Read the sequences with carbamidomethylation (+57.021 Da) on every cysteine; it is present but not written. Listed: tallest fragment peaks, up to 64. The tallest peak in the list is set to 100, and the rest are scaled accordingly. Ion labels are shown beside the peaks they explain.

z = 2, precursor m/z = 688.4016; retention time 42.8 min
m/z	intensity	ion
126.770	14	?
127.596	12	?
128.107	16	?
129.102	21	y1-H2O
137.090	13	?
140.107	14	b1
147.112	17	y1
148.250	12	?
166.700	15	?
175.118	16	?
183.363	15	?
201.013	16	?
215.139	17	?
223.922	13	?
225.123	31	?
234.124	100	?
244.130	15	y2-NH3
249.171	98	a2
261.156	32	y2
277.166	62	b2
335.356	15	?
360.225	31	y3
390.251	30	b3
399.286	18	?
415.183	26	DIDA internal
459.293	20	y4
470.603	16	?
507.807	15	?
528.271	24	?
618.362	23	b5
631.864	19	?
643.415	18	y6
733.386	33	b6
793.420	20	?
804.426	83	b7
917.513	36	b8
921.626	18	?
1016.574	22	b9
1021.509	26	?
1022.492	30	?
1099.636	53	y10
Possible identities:
- [+26.0157]-IHLDIDAIVVNK - 75%
- anything else - 25%
Measured neutral mass: 1374.789 Da

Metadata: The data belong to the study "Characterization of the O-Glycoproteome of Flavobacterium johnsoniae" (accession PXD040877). The sample analysed here came from Flavobacterium johnsoniae UW101. The enzyme used for digestion was trypsin. Analysis was carried out on Orbitrap Fusion Lumos.